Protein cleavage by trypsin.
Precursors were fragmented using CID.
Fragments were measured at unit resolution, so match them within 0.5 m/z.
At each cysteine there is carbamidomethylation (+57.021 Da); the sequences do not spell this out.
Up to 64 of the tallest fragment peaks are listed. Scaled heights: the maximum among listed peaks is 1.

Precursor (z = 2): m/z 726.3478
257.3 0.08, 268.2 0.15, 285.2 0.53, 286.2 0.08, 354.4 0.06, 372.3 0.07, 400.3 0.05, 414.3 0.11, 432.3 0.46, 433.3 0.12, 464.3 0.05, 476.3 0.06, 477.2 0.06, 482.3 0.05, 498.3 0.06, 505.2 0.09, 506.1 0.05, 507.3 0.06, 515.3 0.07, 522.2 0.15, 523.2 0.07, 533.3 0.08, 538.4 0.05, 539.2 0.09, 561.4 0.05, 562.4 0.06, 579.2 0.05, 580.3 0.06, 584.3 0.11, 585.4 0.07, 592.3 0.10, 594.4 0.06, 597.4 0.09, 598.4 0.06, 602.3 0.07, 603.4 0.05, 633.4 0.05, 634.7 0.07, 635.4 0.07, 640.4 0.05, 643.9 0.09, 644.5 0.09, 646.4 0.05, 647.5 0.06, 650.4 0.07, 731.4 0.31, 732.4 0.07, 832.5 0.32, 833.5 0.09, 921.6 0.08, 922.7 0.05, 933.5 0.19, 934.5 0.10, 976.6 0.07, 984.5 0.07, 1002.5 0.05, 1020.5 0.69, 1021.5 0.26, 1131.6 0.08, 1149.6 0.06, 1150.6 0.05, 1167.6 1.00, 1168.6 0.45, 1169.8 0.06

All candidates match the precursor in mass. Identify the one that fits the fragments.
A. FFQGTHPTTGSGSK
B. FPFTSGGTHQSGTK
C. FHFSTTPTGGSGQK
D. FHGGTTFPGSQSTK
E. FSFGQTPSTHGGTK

Choice C, FHFSTTPTGGSGQK. b and y ions matched in the spectrum: 2 for A, 2 for B, 12 for C, 5 for D and 2 for E.

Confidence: firm, 99%
Explained peaks: 1167.6 y12; 1020.5 y11; 285.2 b2; 432.3 b3; 1168.6 y12 isotope; 832.5 y9; 731.4 y8; 1021.5 y11 isotope; 933.5 y10; 268.2 b2-NH3; 433.3 b3 isotope; 584.3 y12²⁺; 414.3 b3-H2O; 934.5 y10 isotope; 592.3 a5; 833.5 y9 isotope; 643.9 y13-H2O²⁺; 533.3 y6; 257.3 a2 or y2-H2O; 732.4 y8 isotope; 515.3 y6-H2O; 602.3 b5-H2O; 976.6 b9; 476.3 y5; 1002.5 y11-H2O